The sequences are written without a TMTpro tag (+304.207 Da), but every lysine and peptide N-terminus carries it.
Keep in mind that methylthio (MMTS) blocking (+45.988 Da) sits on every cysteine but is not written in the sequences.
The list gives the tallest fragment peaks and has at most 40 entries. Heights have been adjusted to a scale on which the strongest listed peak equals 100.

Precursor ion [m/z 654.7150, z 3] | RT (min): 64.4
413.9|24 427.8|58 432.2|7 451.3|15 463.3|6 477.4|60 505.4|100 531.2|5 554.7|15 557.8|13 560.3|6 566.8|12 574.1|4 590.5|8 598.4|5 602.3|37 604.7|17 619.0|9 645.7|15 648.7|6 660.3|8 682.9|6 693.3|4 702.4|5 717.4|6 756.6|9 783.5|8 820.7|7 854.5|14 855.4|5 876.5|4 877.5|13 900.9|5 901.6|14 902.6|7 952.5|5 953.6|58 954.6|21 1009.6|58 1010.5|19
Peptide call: LLEGHVPEGAGFK
Confidence: very strong, 99%
Modified residues: only the fixed ones
Chemical formula: C78[13C]14H146N18[15N]4O24
Calculated mass: 1961.1231 Da
Precursor mass error: +0.0 ppm
Share of listed intensity explained: 71%
Cleavages seen: 9 of 12
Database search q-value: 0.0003
Source protein: Protein AHNAK2 (AHNAK2, Q8IVF2)
Position in protein: 1231-1243
Species: Homo sapiens
Peak annotations: y1 (451.3), y2 (598.4), y5 (783.5), y7 (1009.6), y7^2 (505.4), y8^2 (554.7), b2 (531.2), b3 (660.3), b4 (717.4), b5 (854.5), b5^2 (427.8), b6 (953.6), b6^2 (477.4), b8^2 (590.5), b9^2 (619.0), b11^2 (682.9), b12^2 (756.6), parent-H2O^3 (648.7), b5+i (855.4), b6+i (954.6), y7+i (1010.5)

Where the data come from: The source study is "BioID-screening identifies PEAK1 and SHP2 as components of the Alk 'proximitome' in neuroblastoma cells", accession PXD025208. Sample origin: Homo sapiens. Recorded for this sample: strain: neuroblastoma cell line expressing inducible ALK-BirA*; material: cells; extract: streptavidin pull-down of biotinylated proteins. Protease for the digest: trypsin. Spectra from Orbitrap Fusion Lumos, fragmentation method CID. Fragment tolerance: 0.5 m/z.